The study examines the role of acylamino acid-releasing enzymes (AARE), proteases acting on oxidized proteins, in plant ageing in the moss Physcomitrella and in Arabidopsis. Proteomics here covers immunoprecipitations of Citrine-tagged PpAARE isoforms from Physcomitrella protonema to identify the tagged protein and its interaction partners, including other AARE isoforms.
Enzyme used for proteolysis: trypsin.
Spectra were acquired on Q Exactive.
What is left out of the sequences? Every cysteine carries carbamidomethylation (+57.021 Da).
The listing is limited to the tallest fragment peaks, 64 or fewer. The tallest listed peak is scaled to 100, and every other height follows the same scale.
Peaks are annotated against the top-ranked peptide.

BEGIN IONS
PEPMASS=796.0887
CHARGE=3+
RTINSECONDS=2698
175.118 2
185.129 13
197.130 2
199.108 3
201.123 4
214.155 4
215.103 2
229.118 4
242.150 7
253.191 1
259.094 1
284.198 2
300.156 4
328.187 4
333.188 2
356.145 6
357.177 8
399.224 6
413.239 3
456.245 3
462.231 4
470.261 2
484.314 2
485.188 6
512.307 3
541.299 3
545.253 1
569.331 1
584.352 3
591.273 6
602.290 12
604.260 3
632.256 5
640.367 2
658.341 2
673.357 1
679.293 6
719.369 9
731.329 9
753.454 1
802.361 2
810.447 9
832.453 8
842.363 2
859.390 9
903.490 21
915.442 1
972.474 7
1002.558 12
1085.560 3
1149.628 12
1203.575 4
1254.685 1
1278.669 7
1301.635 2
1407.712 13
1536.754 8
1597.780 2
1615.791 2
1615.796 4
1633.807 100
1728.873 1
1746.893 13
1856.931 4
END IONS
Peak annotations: 175.118 -> y1; 333.188 -> y3; 462.231 -> y4; 591.273 -> y5; 719.369 -> y6; 832.453 -> y7; 903.490 -> y8; 1002.558 -> y9; 1149.628 -> y10; 1278.669 -> y11; 1407.712 -> y12; 1536.754 -> y13; 1633.807 -> y14; 1746.893 -> y15; 185.129 -> b2; 284.198 -> b3; 399.224 -> b4; 512.307 -> b5; 640.367 -> b6; 753.454 -> b7; 1615.796 -> y14-18; 1728.873 -> y15-18; 1856.931 -> y16-18; 484.314 -> a5; 201.123 -> internal DL-28; 214.155 -> internal LQ-28; 215.103 -> internal VD; 229.118 -> internal DL; 242.150 -> internal LQ; 259.094 -> internal EE; 328.187 -> internal LVD; 356.145 -> internal PEE; 357.177 -> internal DLQ; 456.245 -> internal VDLQ; 470.261 -> internal DLQI; 485.188 -> internal PEEE; 632.256 -> internal PEEEF
Peptide: ALVDLQIPEEEFVALKEEASR
Estimated probability: 0.99
Molecular formula: C106H172N26O36
Error: +0.6 ppm
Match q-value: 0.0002
Source protein: Uncharacterized protein (LOC112288657, A0A2K1JV93)
Protein positions: 558-578
Precursor neutral mass: 2385.244 Da
Likely co-fragmented peptide: TGSVEAIETSLDVLIQEPENSR, 3+, precursor 796.40. Ions: 545.253 -> b6; 602.290 -> y5; 658.341 -> b7; 731.329 -> y6; 859.390 -> y7; 972.474 -> y8; 1085.560 -> y9; 1203.575 -> b12